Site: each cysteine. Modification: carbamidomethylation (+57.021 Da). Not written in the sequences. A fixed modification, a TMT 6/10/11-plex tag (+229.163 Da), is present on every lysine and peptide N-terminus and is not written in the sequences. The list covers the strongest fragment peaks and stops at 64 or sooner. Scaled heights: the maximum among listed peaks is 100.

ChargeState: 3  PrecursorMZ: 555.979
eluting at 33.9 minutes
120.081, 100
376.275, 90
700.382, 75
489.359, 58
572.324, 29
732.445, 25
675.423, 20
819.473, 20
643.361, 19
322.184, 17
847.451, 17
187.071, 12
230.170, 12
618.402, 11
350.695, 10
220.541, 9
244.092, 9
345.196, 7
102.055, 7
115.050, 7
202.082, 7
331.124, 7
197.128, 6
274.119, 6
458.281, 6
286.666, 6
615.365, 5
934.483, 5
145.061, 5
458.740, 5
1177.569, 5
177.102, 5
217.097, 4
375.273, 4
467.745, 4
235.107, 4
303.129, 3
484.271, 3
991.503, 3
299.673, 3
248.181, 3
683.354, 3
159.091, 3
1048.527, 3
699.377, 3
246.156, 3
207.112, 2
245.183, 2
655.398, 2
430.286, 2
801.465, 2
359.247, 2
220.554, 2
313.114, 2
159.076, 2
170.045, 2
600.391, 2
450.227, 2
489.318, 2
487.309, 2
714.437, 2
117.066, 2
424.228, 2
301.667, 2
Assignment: DINAGFSGGEIK (prob. 0.99)
Calculated mass: 1664.9139 Da; Intensity explained: 84%; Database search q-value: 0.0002; Protein's organism: Oceanidesulfovibrio marinus
Explained peaks: immonium F = 120.081; y1 = 376.275; b5 = 700.382; y2 = 489.359; b3 = 572.324; y5 = 732.445; y4 = 675.423; y6 = 819.473; b4 = 643.361; b6 = 847.451; int(GE) = 187.071; intact tag = 230.170; y3 = 618.402; int(GGE) = 244.092; b1 = 345.196; immonium E = 102.055; int(GG) = 115.050; int(SGG) = 202.082; int(SGGE) = 331.124; b2 = 458.281; a4 = 615.365; b7 = 934.483; int(SG) = 145.061; b10 = 1177.569; int(FS-H2O) = 217.097; int(FS) = 235.107; b8 = 991.503; b5-NH3 = 683.354; b9 = 1048.527; int(FS-CO) = 207.112; y2^2 = 245.183; a2 = 430.286; y6-H2O = 801.465; y1-NH3 = 359.247; int(GE-CO) = 159.076; y3-H2O = 600.391; y5-H2O = 714.437; int(SG-CO) = 117.066

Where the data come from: The sample derives from Oceanidesulfovibrio marinus. Conditions of this sample: run type: fraction series; strain: CS1; material: cells. Digestion: trypsin. MS2 spectra: HCD, acquired on Q Exactive Plus.